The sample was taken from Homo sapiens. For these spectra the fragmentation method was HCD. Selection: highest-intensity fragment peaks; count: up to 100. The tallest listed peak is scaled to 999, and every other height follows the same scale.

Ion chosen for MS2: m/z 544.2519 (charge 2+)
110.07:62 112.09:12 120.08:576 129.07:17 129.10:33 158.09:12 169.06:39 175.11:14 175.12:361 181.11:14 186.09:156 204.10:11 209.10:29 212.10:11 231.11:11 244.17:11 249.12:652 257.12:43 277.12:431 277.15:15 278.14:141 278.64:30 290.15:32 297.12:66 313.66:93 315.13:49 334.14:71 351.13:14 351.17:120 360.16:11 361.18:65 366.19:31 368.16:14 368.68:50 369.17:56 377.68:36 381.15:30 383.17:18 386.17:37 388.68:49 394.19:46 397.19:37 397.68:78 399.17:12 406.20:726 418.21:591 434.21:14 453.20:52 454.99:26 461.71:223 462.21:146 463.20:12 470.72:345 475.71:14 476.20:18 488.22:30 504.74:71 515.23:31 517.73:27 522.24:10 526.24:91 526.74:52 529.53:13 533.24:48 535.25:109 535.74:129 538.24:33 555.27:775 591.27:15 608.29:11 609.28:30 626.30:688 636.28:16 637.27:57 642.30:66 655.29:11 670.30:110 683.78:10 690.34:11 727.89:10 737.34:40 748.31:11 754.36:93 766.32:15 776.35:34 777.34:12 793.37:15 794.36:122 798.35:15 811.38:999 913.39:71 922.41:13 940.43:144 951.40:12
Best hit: FEGQAHGADR 99%
Modifications: none
Elemental formula: C45H66N16O16
Intensity explained: 88%
Residues the ladder does not order: none
Explained peaks:
175.12 y1
290.15 y2
361.18 y3
418.21 y4
555.27 y5
278.14 y5²⁺
626.30 y6
313.66 y6²⁺
754.36 y7
377.68 y7²⁺
811.38 y8
406.20 y8²⁺
940.43 y9
470.72 y9²⁺
277.12 b2
334.14 b3
533.24 b5
670.30 b6
798.35 b8
913.39 b9
158.09 y1-NH3
538.24 y5-NH3
608.29 y6-H2O
609.28 y6-NH3
737.34 y7-NH3
368.68 y7-H2O²⁺
369.17 y7-NH3²⁺
793.37 y8-H2O
794.36 y8-NH3
397.19 y8-H2O²⁺
397.68 y8-NH3²⁺
922.41 y9-H2O
461.71 y9-H2O²⁺
515.23 b5-H2O
249.12 a2
642.30 a6
535.25 prec-H2O²⁺
535.74 prec-NH3²⁺
129.07 int GA
181.11 int AH-CO
186.09 int GQ
209.10 int AH
257.12 int GQA
297.12 int EGQ-H2O
315.13 int EGQ
381.15 int HGAD
386.17 int EGQA
394.19 int GQAH
110.07 imm. H
112.09 imm. R-NH3
120.08 imm. F